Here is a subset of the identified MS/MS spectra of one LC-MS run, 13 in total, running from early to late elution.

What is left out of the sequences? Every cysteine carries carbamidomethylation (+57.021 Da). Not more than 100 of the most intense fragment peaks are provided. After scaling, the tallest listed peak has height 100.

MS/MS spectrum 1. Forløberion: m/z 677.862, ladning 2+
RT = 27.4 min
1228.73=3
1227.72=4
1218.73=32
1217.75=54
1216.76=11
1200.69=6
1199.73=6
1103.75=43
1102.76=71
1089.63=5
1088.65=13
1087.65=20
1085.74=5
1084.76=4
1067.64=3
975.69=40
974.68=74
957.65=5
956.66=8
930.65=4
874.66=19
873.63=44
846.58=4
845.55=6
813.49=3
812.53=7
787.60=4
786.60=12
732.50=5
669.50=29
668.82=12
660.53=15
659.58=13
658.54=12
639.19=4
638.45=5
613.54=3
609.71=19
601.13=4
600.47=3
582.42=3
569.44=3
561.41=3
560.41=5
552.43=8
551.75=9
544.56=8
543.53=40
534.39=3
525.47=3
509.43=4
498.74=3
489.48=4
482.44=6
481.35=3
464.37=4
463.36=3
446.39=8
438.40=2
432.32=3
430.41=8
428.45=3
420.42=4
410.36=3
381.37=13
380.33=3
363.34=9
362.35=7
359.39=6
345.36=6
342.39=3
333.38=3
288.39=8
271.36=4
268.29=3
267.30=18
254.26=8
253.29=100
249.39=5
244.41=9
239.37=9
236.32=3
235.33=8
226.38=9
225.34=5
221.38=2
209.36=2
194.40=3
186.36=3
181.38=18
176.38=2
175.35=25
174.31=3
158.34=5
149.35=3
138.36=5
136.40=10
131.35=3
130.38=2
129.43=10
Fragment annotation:
175.35 → y1
288.39 → y2
359.39 → y3
430.41 → y4
543.53 → y5
658.54 → y6
786.60 → y7
873.63 → y8
974.68 → y9
1102.76 → y10
1217.75 → y11
609.71 → y11^2
253.29 → b2
381.37 → b3
482.44 → b4
569.44 → b5
812.53 → b7
1067.64 → b10
271.36 → y2-NH3
342.39 → y3-NH3
525.47 → y5-H2O
956.66 → y9-H2O
1084.76 → y10-H2O
1085.74 → y10-NH3
1199.73 → y11-H2O
363.34 → b3-H2O
464.37 → b4-H2O
552.43 → b5-NH3
225.34 → a2
668.82 → precursor-H2O^2
544.56 → y5 M+1
787.60 → y7 M+1
813.49 → b7 M+1
874.66 → y8 M+1
975.69 → y9 M+1
1103.75 → y10 M+1
1218.73 → y11 M+1
Call: HDKTSQDLAALR, probability 0.99
PTMs: none
Molecular formula: C56H95N19O20
Bonds covered: 11 of 11

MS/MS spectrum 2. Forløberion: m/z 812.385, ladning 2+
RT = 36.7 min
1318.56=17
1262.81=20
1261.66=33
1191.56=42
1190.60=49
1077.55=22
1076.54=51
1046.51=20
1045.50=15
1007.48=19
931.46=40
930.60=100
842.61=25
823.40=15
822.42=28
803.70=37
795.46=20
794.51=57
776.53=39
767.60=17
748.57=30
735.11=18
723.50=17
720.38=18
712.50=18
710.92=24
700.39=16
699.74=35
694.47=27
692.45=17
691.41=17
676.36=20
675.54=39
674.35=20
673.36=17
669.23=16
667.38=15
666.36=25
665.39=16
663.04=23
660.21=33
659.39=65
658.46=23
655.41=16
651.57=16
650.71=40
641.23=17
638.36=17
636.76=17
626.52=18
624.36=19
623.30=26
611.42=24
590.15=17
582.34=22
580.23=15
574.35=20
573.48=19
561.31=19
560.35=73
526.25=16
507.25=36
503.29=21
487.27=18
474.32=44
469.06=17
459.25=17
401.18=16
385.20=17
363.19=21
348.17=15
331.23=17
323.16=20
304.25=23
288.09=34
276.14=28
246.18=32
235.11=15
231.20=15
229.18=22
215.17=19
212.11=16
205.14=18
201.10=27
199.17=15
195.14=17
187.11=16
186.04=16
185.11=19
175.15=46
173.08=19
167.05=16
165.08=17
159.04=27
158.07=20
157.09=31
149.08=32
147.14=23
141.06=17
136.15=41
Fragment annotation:
175.15 → y1
507.25 → y5
720.38 → y7
930.60 → y9
1045.50 → y10
1261.66 → y12
699.74 → y13^2
694.47 → b7
157.09 → y1-H2O
215.17 → y2-NH3
666.36 → a7
363.19 → y3 or b4
803.70 → precursor-H2O^2
931.46 → y9 M+1
1262.81 → y12 M+1
Call: APGHSEDPLNVGSMGR, probability 0.99
PTMs: none
Molecular formula: C66H106N22O24S
Bonds covered: 7 of 15

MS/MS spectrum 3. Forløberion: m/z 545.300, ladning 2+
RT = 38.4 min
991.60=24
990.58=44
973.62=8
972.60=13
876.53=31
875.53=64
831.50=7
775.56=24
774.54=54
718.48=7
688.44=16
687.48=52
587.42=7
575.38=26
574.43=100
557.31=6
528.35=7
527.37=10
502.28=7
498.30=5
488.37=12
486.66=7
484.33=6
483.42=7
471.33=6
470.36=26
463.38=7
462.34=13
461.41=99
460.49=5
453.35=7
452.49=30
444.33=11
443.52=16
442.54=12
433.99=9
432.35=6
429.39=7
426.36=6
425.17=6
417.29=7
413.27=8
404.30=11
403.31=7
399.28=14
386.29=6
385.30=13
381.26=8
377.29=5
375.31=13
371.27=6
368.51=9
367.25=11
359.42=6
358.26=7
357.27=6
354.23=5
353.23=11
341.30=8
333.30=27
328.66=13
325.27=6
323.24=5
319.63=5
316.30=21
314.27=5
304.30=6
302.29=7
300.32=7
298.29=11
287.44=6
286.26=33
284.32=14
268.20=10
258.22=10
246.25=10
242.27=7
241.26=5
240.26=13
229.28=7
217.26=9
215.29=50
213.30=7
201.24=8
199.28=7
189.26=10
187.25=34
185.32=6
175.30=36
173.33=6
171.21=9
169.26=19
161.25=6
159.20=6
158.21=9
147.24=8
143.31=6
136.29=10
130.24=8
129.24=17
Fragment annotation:
175.30 → y1
246.25 → y2
333.30 → y3
461.41 → y4
574.43 → y5
687.48 → y6
774.54 → y7
875.53 → y8
990.58 → y9
215.29 → b2
316.30 → b3
403.31 → b4
158.21 → y1-NH3
229.28 → y2-NH3
972.60 → y9-H2O
298.29 → b3-H2O
385.30 → b4-H2O
498.30 → b5-H2O
187.25 → a2
375.31 → a4
488.37 → a5
462.34 → y4 M+1
575.38 → y5 M+1
688.44 → y6 M+1
775.56 → y7 M+1
876.53 → y8 M+1
991.60 → y9 M+1
Call: VDTSLLQSAR, probability 0.99
PTMs: none
Molecular formula: C45H80N14O17
Bonds covered: 9 of 9

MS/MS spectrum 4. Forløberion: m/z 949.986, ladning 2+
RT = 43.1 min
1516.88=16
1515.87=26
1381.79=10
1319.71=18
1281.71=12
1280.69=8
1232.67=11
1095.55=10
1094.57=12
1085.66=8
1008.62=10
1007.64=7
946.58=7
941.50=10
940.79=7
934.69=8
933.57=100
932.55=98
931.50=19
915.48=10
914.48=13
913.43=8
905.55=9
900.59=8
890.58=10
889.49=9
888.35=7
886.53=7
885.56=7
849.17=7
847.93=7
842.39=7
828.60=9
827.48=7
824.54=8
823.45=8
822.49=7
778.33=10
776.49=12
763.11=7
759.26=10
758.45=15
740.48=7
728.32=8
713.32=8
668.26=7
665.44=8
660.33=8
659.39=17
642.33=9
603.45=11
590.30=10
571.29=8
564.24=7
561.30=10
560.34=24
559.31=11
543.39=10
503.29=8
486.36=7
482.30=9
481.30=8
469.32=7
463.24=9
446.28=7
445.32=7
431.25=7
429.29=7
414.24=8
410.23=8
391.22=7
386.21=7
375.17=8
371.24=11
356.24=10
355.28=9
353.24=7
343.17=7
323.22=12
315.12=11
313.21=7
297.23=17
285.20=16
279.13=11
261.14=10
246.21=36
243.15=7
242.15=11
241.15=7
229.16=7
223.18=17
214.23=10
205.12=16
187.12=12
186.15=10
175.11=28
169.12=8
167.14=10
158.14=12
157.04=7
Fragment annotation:
175.11 → y1
590.30 → y6
776.49 → y8
889.49 → y9
946.58 → y10
1232.67 → y14
1319.71 → y15
1515.87 → y17
822.49 → y19^2
313.21 → b4
481.30 → b6
158.14 → y1-NH3
214.23 → y2-H2O
343.17 → y3-H2O
463.24 → b6-H2O
285.20 → a4
356.24 → a5
758.45 → y8-H2O or y17^2
1516.88 → y17 M+1
Call: GVVGAPVSGGGDGISVATGEGR, probability 0.99
PTMs: none
Molecular formula: C78H131N25O30
Bonds covered: 11 of 21

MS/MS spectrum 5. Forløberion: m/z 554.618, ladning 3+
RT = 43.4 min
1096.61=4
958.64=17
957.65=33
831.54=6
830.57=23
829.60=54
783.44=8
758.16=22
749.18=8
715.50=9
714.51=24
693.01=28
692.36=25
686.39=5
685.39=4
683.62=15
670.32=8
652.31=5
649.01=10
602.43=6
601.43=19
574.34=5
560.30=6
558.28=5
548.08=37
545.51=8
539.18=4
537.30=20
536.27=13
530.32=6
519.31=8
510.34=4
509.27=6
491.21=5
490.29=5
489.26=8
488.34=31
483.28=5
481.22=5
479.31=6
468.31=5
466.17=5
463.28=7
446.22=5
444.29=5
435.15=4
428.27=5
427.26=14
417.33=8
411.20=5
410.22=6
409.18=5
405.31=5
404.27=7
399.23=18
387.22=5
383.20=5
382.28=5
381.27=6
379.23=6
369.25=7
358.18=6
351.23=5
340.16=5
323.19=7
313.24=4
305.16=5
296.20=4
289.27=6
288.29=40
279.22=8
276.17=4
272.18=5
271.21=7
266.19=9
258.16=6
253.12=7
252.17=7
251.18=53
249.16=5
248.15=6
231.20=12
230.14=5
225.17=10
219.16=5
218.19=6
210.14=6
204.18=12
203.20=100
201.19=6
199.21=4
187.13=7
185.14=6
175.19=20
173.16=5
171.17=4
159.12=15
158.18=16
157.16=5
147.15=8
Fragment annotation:
175.19 → y1
288.29 → y2
488.34 → y4
601.43 → y5
714.51 → y6
829.60 → y7
957.65 → y8
479.31 → y8^2
548.08 → y9^2
649.01 → y11^2
692.36 → y12^2
758.16 → y13^2
279.22 → b2
157.16 → y1-H2O
158.18 → y1-NH3
271.21 → y2-NH3
399.23 → y3-H2O
683.62 → y12-H2O^2
749.18 → y13-H2O^2
251.18 → a2
489.26 → y4 M+1
602.43 → y5 M+1
715.50 → y6 M+1
830.57 → y7 M+1
958.64 → y8 M+1
Call: FMSSDHKDLIAELR, probability 0.99
PTMs: none
Molecular formula: C72H116N20O23S
Bonds covered: 11 of 13

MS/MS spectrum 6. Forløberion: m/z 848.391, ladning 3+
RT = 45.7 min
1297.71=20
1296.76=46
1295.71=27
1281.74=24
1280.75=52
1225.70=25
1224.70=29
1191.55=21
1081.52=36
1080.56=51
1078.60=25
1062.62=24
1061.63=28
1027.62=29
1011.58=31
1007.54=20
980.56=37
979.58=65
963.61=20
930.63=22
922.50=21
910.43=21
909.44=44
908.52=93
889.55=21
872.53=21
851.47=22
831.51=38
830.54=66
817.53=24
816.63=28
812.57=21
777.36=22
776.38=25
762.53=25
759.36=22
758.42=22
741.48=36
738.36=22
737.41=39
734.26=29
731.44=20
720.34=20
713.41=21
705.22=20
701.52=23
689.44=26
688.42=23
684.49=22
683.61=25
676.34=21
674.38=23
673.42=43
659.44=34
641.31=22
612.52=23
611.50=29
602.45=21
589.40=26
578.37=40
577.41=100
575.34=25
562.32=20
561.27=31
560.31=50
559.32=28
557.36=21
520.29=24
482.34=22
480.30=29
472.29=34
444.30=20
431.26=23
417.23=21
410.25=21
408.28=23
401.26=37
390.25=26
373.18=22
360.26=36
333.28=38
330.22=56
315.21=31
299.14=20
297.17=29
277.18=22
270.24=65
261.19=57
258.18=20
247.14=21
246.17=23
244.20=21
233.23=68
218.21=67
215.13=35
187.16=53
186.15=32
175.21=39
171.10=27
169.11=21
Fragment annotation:
218.21 → y2
333.28 → y3
480.30 → y4
577.41 → y5
737.41 → y6
851.47 → y7
908.52 → y8
979.58 → y9
1080.56 → y10
1295.71 → y12
261.19 → b2
390.25 → b3
575.34 → b5
776.38 → b8
889.55 → b9
559.32 → y5-H2O
720.34 → y6-NH3
1191.55 → y11-NH3
557.36 → b5-H2O
758.42 → b8-H2O
872.53 → b9-NH3
659.44 → b14-H2O^2
233.23 → a2
578.37 → y5 M+1
738.36 → y6 M+1
909.44 → y8 M+1
980.56 → y9 M+1
1081.52 → y10 M+1
Call: LFEGQGSGLGQSSSQTAGNCPFDAK, probability 0.99
PTMs: only the fixed ones
Molecular formula: C106H163N31O40S
Bonds covered: 15 of 24

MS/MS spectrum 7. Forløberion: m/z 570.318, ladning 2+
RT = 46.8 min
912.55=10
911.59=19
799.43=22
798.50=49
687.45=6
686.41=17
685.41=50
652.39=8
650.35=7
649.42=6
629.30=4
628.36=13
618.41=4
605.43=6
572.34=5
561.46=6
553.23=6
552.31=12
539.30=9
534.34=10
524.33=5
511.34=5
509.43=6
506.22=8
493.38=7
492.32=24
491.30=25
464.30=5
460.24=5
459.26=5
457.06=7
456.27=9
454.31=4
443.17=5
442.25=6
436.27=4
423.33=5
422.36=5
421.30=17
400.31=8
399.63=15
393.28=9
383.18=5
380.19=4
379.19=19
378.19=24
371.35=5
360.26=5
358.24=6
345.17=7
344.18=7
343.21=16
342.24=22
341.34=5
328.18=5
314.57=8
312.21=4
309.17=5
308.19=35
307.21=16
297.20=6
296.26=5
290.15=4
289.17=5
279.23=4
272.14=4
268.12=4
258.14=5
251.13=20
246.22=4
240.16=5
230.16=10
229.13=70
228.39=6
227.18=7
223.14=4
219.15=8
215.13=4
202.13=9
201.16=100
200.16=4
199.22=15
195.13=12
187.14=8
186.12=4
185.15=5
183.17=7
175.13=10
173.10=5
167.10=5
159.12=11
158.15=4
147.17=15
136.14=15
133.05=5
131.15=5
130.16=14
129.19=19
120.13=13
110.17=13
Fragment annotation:
147.17 → y1
307.21 → y2
378.19 → y3
491.30 → y4
628.36 → y5
685.41 → y6
798.50 → y7
911.59 → y8
456.27 → y8^2
229.13 → b2
342.24 → b3
649.42 → b6
129.19 → y1-H2O
289.17 → y2-H2O
360.26 → y3-H2O
201.16 → a2
110.17 → imm. H
629.30 → y5 M+1
686.41 → y6 M+1
799.43 → y7 M+1
912.55 → y8 M+1
Call: DLILGHLACK, probability 0.99
PTMs: only the fixed ones
Molecular formula: C50H86N14O14S
Bonds covered: 8 of 9

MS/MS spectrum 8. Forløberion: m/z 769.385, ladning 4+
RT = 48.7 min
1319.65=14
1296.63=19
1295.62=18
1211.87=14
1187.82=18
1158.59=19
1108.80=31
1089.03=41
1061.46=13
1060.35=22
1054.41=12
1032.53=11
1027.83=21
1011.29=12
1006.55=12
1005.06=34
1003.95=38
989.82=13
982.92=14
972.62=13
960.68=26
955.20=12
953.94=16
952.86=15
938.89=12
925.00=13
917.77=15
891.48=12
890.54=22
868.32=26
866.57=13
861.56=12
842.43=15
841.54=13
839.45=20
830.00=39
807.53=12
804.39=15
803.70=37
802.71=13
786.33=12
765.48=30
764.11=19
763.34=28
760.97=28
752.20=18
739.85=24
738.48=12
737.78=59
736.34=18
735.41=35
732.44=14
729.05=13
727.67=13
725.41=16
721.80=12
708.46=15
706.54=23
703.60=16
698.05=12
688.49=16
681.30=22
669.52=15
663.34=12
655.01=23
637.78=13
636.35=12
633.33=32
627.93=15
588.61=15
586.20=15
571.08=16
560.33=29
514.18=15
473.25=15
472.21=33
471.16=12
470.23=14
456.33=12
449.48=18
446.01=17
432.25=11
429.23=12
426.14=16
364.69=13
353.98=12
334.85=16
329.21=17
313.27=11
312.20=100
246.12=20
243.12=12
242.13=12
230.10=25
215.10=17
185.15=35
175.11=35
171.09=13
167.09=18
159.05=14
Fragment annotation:
175.11 → y1
312.20 → y2
1003.95 → y17^2
1060.35 → y18^2
1108.80 → y19^2
1187.82 → y21^2
830.00 → y22^3
1089.03 → b20^2
242.13 → b2-H2O
243.12 → b2-NH3
472.21 → b4-NH3
803.70 → b15^2 or y13^2
Call: QMNDVLGTPLSALKHPETDEARFPDHR, probability 0.99
PTMs: none
Molecular formula: C132H208N40O43S
Bonds covered: 8 of 26

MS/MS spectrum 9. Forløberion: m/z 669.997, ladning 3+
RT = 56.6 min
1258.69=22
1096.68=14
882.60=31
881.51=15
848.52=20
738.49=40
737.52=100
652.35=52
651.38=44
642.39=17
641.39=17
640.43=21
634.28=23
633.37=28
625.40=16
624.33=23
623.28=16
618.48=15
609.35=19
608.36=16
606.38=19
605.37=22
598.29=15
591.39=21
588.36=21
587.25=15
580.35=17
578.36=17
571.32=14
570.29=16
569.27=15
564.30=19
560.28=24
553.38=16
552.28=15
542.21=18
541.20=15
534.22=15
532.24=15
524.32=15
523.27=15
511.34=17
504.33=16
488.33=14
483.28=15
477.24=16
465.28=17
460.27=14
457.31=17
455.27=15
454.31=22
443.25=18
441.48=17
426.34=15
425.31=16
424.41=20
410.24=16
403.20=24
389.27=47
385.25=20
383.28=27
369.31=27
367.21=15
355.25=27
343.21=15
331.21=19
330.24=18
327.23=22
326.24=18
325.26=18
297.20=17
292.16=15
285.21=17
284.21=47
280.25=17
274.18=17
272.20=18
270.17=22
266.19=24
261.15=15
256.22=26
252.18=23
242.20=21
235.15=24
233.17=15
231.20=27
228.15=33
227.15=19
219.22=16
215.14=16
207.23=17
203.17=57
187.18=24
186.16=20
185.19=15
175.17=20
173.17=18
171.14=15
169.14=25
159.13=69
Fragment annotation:
284.21 → y2
383.28 → y3
553.38 → y5
640.43 → y6
737.52 → y7
1258.69 → y11
231.20 → b2
504.33 → b4
651.38 → b5
266.19 → y2-H2O
633.37 → b5-H2O
203.17 → a2
389.27 → a3
159.13 → imm. W
738.49 → y7 M+1
Call: VMWSFVDDYQPSAVVHK, probability 0.99
PTMs: none
Molecular formula: C93H134N22O26S
Bonds covered: 9 of 16

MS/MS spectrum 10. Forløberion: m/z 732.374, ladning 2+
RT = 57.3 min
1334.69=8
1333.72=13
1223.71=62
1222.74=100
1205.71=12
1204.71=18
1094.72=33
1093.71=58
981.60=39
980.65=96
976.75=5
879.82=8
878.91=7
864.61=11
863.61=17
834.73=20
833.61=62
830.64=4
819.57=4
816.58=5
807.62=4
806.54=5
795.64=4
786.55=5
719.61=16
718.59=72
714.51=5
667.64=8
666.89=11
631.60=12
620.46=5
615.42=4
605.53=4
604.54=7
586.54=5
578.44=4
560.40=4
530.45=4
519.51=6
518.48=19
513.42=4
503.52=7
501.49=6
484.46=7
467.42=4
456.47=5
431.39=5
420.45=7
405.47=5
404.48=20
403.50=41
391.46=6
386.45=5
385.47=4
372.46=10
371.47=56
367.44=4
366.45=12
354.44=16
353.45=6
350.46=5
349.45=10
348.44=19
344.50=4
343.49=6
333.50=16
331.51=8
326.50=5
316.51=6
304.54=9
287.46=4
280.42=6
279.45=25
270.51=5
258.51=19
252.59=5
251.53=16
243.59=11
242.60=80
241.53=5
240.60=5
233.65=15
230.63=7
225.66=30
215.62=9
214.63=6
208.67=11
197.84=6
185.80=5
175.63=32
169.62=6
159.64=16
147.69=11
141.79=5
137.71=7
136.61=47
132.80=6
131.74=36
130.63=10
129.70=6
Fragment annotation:
304.54 → y2
403.50 → y3
518.48 → y4
718.59 → y6
833.61 → y7
980.65 → y8
1093.71 → y9
1222.74 → y10
371.47 → b3
484.46 → b4
385.47 → y3-H2O
386.45 → y3-NH3
501.49 → y4-NH3
1204.71 → y10-H2O
353.45 → b3-H2O
354.44 → b3-NH3
467.42 → b4-NH3
343.49 → a3
456.47 → a4
631.60 → y5 or b5
372.46 → b3 M+1
519.51 → y4 M+1
719.61 → y6 M+1
834.73 → y7 M+1
981.60 → y8 M+1
1094.72 → y9 M+1
1205.71 → y10-H2O M+1
1223.71 → y10 M+1
Call: LQELFDSLDVER, probability 0.99
PTMs: none
Molecular formula: C64H102N16O23
Bonds covered: 8 of 11

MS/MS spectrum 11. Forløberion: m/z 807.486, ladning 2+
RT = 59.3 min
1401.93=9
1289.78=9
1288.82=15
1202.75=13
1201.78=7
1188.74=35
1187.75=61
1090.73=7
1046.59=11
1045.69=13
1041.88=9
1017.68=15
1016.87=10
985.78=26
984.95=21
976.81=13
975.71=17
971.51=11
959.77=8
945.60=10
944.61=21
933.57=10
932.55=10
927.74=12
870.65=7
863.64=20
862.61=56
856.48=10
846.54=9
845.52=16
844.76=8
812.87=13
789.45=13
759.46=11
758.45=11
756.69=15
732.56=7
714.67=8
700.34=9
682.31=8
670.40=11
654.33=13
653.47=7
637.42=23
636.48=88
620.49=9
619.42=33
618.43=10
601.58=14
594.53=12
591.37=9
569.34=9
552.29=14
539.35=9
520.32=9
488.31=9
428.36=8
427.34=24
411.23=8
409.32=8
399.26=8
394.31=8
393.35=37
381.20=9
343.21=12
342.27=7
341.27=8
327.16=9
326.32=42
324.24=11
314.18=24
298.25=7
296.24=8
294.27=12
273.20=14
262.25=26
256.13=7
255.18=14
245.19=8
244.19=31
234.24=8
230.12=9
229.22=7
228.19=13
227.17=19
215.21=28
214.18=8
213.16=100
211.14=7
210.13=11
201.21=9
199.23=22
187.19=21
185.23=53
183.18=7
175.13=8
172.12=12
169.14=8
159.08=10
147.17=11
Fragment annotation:
147.17 → y1
244.19 → y2
343.21 → y3
539.35 → y5
636.48 → y6
862.61 → y8
975.71 → y9
1090.73 → y10
1187.75 → y11
594.53 → y11^2
1288.82 → y12
1401.93 → y13
213.16 → b2
326.32 → b3
427.34 → b4
227.17 → y2-NH3
618.43 → y6-H2O
619.42 → y6-NH3
845.52 → y8-NH3
409.32 → b4-H2O
185.23 → a2
298.25 → a3
428.36 → b4 M+1
620.49 → y6-NH3 M+1
637.42 → y6 M+1
846.54 → y8-NH3 M+1
863.64 → y8 M+1
976.81 → y9 M+1
1188.74 → y11 M+1
1289.78 → y12 M+1
Call: IVITPDLPEPPVVPK, probability 0.99
PTMs: none
Molecular formula: C77H128N16O21
Bonds covered: 11 of 14

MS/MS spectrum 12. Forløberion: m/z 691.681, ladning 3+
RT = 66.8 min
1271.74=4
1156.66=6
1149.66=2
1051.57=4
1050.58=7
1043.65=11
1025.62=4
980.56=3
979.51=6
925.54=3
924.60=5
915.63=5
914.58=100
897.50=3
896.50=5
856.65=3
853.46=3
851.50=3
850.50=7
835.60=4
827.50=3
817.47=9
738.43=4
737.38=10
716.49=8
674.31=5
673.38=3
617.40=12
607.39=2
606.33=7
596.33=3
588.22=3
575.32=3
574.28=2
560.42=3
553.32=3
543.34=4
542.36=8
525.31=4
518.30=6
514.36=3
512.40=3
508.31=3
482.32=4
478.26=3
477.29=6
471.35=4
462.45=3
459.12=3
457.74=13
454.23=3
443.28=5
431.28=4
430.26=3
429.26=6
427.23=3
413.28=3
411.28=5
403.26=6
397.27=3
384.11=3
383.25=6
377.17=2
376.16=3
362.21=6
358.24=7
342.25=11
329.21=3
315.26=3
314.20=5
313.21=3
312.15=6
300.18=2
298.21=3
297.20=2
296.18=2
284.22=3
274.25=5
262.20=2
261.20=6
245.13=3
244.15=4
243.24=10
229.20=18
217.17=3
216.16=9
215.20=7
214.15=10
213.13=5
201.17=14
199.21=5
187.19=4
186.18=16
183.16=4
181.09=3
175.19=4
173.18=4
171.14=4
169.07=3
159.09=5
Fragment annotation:
261.20 → y2
362.21 → y3
477.29 → y4
606.33 → y5
737.38 → y6
850.50 → y7
979.51 → y8
1050.58 → y9
1149.66 → y10
575.32 → y10^2
214.15 → b2
429.26 → b4
542.36 → b5
853.46 → b8
924.60 → b9
243.24 → y2-H2O
284.22 → b3-NH3
411.28 → b4-H2O
186.18 → a2
478.26 → y4 M+1
543.34 → b5 M+1
607.39 → y5 M+1
738.43 → y6 M+1
851.50 → y7 M+1
925.54 → b9 M+1
980.56 → y8 M+1
1051.57 → y9 M+1
Call: NVSQIPDVAVAELMEDTNK, probability 0.99
PTMs: none
Molecular formula: C87H145N23O33S
Bonds covered: 13 of 18

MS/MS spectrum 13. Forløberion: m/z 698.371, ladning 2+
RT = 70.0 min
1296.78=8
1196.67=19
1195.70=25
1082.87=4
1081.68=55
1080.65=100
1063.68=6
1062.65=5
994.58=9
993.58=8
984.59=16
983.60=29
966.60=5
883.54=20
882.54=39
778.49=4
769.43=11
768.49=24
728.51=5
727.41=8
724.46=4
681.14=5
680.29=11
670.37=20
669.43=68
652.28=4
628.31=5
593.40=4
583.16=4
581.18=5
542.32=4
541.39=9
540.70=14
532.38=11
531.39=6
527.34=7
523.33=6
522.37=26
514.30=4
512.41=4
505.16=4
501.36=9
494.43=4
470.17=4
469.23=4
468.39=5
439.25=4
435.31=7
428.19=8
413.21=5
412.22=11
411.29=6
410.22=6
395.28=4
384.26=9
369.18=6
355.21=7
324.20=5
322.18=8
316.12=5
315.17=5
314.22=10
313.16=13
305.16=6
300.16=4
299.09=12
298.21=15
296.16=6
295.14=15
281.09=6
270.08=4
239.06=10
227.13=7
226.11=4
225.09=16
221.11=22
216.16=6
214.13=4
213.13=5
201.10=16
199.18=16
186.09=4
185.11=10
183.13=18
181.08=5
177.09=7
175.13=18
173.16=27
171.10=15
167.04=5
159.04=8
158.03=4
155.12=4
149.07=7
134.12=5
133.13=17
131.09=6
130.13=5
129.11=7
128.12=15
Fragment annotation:
175.13 → y1
322.18 → y2
435.31 → y3
522.37 → y4
669.43 → y5
768.49 → y6
882.54 → y7
983.60 → y8
1080.65 → y9
1195.70 → y10
1296.78 → y11
201.10 → b2
413.21 → b4
514.30 → b5
628.31 → b6
727.41 → b7
305.16 → y2-NH3
966.60 → y8-NH3
1062.65 → y9-H2O
1063.68 → y9-NH3
183.13 → b2-H2O
298.21 → b3-H2O
395.28 → b4-H2O
173.16 → a2
523.33 → y4 M+1
670.37 → y5 M+1
769.43 → y6 M+1
883.54 → y7 M+1
984.59 → y8 M+1
1081.68 → y9 M+1
1196.67 → y10 M+1
Call: VTDPTNVFSLFR, probability 0.99
PTMs: none
Molecular formula: C64H98N16O19
Bonds covered: 11 of 11

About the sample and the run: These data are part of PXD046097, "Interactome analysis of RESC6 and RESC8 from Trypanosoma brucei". The material is from Trypanosoma brucei. The study asks how the organizer protein RESC14 shapes protein interactions within the RNA editing substrate binding complex in Trypanosoma brucei mitochondria. RESC6 and RESC8 were TurboID-tagged in a RESC14 RNAi background, biotinylated mitochondrial proteins were pulled down with streptavidin, and the parental 29-13 cells served as the negative control. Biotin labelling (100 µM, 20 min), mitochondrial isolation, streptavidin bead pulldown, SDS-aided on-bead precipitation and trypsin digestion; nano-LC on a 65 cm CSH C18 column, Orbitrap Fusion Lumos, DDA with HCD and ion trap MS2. Sample details: strain: procyclic form 29-13; material: mitochondrial extract; extract: streptavidin pulldown of biotinylated proteins; genotype: RESC8-TurboID, RESC14 RNAi. The protease here was trypsin. The fragmentation method was HCD, and the measurements were made on Orbitrap Fusion Lumos. Fragment m/z values are accurate only to about 0.5.